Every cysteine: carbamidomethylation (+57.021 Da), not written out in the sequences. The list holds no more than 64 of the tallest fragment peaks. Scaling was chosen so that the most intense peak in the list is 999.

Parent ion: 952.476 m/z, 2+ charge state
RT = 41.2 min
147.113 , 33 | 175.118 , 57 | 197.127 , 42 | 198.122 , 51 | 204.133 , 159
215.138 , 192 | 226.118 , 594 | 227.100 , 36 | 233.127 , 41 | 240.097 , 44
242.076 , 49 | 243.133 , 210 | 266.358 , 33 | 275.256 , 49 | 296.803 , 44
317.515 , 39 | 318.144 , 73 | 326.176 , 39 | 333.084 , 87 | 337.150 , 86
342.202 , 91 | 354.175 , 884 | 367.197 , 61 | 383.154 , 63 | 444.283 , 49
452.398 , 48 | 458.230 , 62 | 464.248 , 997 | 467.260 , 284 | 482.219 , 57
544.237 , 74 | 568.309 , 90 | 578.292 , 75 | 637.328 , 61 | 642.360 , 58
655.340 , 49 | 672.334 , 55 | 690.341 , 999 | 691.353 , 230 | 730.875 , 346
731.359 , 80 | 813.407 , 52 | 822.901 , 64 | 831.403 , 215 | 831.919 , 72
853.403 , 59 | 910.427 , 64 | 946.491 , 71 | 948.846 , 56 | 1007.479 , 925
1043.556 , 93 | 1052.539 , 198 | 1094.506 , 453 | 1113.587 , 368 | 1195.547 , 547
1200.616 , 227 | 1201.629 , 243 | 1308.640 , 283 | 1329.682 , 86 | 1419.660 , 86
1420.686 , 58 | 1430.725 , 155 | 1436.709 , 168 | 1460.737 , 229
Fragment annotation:
| m/z | ion |
|---|---|
| 147.113 | y1 |
| 204.133 | y2 |
| 367.197 | y3 |
| 464.248 | y4 |
| 690.341 | y6 |
| 853.403 | y7 |
| 910.427 | y8 |
| 1007.479 | y9 |
| 1094.506 | y10 |
| 1195.547 | y11 |
| 1308.640 | y12 |
| 1436.709 | y13 |
| 831.403 | y15^2+ |
| 243.133 | b2 |
| 672.334 | y6-H2O |
| 1419.660 | y13-NH3 |
| 822.901 | y15-NH3^2+ |
| 578.292 | b5-H2O |
| 215.138 | a2 |
| 198.122 | int PQ-CO |
| 226.118 | int PQ |
| 227.100 | int PE |
| 318.144 | int PGY |
| 354.175 | int PQQ |
| 467.260 | int LPQQ |
| 544.237 | int PGYPE |
| 568.309 | int PQQLT |
| 655.340 | int PQQLTS |
Top hit: ELPQQLTSPGYPEPYGK
Posterior probability: 0.99
Also possible: -
Modifications: none
Elemental formula: C87H130N20O28
Calculated mass: 1902.9363 Da
Intensity explained: 68%
Taxon: Homo sapiens
Order not fixed by the main ion series: E1-L2, P3-Q4, P12-E13

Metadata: Sample source (organism): Homo sapiens. Recorded for this sample: material: urine; method: MStern blot, Q Exactive, 75 min gradient, DDA. Peptide fragmentation: HCD.